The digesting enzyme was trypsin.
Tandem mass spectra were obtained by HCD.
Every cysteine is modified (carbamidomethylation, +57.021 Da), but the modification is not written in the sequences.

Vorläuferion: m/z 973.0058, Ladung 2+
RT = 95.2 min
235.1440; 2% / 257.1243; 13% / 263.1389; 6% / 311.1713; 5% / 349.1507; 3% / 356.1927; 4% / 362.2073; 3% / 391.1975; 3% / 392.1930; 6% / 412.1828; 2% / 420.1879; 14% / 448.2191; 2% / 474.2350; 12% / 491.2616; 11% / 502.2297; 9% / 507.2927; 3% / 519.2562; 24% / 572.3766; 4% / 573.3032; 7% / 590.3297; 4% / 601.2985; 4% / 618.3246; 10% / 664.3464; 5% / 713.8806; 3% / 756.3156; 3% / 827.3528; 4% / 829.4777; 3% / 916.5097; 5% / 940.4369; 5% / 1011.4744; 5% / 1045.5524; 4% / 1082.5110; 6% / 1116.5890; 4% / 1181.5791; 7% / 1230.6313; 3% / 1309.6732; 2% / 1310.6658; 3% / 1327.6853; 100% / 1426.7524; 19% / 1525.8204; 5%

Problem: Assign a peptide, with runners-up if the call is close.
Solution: AGQYVVPNAESGAEALAAVK
Assignment confidence: very strong
Alternatives: nothing close

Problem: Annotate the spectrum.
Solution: 572.3766 y6, 829.4777 y9, 916.5097 y10, 1045.5524 y11, 1116.5890 y12, 1230.6313 y13, 1327.6853 y14, 664.3464 y14^2, 1426.7524 y15, 713.8806 y15^2, 1525.8204 y16, 257.1243 b3, 420.1879 b4, 519.2562 b5, 618.3246 b6, 1309.6732 y14-18, 1310.6658 y14-17, 502.2297 b5-17, 601.2985 b6-17, 392.1930 a4, 491.2616 a5, 590.3297 a6, 235.1440 int. YV-28, 263.1389 int. YV, 311.1713 int. VPN, 349.1507 int. GQY, 362.2073 int. YVV, 391.1975 int. QYV, 412.1828 int. PNAE, 448.2191 int. GQYV

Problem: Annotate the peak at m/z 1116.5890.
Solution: At m/z 1116.5890: y12, corresponding to the last 12 residues (AESGAEALAAVK), charge 1+.

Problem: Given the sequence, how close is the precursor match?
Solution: Referenced to the computed m/z of 973.0049, the error is +0.9 ppm.